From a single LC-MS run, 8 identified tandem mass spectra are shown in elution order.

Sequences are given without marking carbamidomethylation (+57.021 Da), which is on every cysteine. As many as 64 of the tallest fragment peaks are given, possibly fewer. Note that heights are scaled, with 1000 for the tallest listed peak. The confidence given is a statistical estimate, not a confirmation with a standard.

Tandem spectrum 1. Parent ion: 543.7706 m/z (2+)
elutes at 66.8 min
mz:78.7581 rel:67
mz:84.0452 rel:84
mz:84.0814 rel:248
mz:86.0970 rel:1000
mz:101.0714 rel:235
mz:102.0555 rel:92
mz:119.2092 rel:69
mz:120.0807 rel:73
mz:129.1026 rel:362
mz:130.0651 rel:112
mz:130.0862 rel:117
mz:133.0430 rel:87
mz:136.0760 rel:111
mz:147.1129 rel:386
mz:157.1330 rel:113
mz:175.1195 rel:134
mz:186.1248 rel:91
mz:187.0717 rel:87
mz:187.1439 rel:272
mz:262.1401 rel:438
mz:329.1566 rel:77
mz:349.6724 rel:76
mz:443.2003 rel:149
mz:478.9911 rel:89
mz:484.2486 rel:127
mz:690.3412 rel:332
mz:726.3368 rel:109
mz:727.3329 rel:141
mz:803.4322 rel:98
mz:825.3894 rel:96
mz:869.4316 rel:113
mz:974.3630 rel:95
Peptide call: RGDNPWVDK (firm)
Explained peaks: 84.0814 Imm-K-NH3; 129.1026 y1-H2O; 130.0862 y1-NH3; 147.1129 y1; 262.1401 y2; 329.1566 b3; 443.2003 b4; 726.3368 b6

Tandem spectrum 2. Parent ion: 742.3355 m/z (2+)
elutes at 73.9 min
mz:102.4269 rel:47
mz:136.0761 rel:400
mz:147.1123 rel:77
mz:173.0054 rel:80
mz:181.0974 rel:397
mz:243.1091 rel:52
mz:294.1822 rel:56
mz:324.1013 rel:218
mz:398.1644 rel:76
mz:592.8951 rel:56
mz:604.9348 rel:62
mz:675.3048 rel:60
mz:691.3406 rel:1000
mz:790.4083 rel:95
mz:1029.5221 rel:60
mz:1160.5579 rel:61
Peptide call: YCNQQVPGNEFK (good)
Explained peaks: 136.0761 Imm-Y; 147.1123 y1; 243.1091 internal-NQ; 294.1822 y2; 324.1013 b2; 398.1644 internal-PGNE; 691.3406 y6; 790.4083 y7; 1160.5579 y10

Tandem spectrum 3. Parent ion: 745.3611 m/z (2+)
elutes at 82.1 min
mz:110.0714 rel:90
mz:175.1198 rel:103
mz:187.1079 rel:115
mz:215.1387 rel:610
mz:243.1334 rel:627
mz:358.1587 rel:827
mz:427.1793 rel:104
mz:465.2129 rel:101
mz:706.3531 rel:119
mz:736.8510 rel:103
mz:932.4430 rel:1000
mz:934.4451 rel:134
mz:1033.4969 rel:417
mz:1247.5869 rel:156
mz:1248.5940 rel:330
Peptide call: IEDVTPEQLGTCK (firm)
Explained peaks: 215.1387 a2; 243.1334 b2; 358.1587 b3; 465.2129 y4; 706.3531 y6; 736.8510 prec-NH3(2+); 932.4430 y8; 1033.4969 y9; 1247.5869 y11

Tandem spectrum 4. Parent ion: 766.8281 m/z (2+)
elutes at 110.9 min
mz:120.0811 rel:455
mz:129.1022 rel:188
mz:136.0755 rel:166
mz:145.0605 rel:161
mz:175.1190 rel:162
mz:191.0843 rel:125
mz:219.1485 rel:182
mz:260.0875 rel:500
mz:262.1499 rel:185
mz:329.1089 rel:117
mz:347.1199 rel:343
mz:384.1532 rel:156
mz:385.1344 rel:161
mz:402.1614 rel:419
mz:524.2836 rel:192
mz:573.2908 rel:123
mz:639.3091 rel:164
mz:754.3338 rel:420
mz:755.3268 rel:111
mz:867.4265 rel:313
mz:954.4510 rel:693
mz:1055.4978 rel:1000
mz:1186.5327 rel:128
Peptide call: SGDSMTSLDDYVSR (firm)
Explained peaks: 136.0755 Imm-Y; 145.0605 b2; 175.1190 y1; 260.0875 b3; 262.1499 y2; 329.1089 b4-H2O; 347.1199 b4; 524.2836 y4; 639.3091 y5; 754.3338 y6; 867.4265 y7; 954.4510 y8; 1055.4978 y9; 1186.5327 y10

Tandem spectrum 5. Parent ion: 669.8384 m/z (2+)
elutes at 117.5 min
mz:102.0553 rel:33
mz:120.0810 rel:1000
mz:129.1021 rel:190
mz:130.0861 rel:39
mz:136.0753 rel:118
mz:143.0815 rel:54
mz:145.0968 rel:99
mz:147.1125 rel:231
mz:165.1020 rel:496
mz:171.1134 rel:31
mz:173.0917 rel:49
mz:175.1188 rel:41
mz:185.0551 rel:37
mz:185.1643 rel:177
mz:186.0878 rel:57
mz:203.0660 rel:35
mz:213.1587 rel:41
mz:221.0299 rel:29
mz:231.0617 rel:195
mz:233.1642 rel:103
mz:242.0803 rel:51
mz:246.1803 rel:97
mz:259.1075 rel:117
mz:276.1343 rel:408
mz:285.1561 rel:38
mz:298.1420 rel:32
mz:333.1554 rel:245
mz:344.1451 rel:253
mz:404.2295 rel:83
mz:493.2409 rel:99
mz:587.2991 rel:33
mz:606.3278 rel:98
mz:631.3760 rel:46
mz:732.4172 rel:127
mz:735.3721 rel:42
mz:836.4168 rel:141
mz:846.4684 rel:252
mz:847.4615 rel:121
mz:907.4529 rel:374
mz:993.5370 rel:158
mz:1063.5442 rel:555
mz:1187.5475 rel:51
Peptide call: FQGVATEIGSAMK (firm)
Explained peaks: 102.0553 Imm-E; 120.0810 Imm-F; 129.1021 y1-H2O; 130.0861 y1-NH3; 145.0968 internal-AT-CO; 147.1125 y1; 171.1134 internal-VA; 173.0917 internal-AT; 186.0878 internal-QG; 259.1075 b2-NH3; 276.1343 b2; 285.1561 internal-QGV; 333.1554 b3; 493.2409 y5; 587.2991 y12-H2O(2+); 606.3278 y6; 735.3721 y7; 836.4168 y8; 907.4529 y9; 1063.5442 y11
Probably mixed in: DDLFNTNASIVK (2+, m/z 668.84): 231.0617 b2; 246.1803 y2; 344.1451 b3; 631.3760 y6; 846.4684 y8; 993.5370 y9

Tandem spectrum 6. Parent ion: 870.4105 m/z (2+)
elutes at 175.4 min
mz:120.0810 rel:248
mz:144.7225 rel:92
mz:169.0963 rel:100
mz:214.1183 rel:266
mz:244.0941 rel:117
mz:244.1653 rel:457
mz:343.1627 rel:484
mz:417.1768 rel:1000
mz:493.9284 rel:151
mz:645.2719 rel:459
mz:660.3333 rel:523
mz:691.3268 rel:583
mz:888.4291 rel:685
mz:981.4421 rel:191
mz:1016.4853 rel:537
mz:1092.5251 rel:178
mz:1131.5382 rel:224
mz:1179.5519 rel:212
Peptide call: VNEFASGFPMPGFDPK (good)
Explained peaks: 120.0810 Imm-F; 214.1183 b2; 244.0941 internal-NE; 244.1653 y2; 343.1627 b3; 417.1768 internal-PGFD; 645.2719 internal-PMPGFD; 660.3333 y6; 888.4291 y8; 1092.5251 y10; 1179.5519 y11

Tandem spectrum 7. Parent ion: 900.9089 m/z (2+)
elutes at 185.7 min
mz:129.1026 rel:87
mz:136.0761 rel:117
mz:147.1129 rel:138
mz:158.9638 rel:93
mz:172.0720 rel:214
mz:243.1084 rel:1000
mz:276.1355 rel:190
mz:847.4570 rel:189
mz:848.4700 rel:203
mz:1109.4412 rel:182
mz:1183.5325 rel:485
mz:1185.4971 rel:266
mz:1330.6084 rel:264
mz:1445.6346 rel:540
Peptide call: NGAIDFGWDTFSDEVK (good)
Explained peaks: 129.1026 y1-H2O; 147.1129 y1; 172.0720 b2; 243.1084 b3; 1183.5325 y10; 1330.6084 y11; 1445.6346 y12

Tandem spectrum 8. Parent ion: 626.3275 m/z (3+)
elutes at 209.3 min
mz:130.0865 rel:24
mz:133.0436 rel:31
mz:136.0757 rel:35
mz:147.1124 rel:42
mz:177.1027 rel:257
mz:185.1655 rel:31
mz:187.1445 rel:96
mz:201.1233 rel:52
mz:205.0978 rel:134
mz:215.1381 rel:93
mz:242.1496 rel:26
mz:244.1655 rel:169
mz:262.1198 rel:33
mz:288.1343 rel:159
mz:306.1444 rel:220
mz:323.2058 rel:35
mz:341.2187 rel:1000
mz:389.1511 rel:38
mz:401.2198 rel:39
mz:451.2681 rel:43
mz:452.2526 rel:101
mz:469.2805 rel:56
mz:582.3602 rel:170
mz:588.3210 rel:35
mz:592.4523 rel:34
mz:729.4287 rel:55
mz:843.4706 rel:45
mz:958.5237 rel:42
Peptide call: GFTLVECLNNFIQPPK (firm)
Explained peaks: 130.0865 y1-NH3; 133.0436 Imm-C(cam); 147.1124 y1; 177.1027 a2; 187.1445 internal-TL-CO; 205.0978 b2; 215.1381 internal-TL; 242.1496 internal-IQ; 244.1655 y2; 262.1198 internal-NF; 288.1343 b3-H2O; 306.1444 b3; 323.2058 y3-H2O; 341.2187 y3; 389.1511 internal-VEC; 401.2198 b4-H2O; 451.2681 y4-H2O; 452.2526 y4-NH3; 469.2805 y4; 582.3602 y5; 729.4287 y6; 843.4706 y7

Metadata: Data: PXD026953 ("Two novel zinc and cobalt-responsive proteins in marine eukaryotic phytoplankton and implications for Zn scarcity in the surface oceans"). The sample: organism: Thalassiosira pseudonana; strain: CCMP1335; material: whole cells; treatment: zinc added (no cobalt); time: log phase; medium: EDTA-buffered trace metal seawater medium. Protease for the digest: trypsin. For these measurements the instrument was Q Exactive.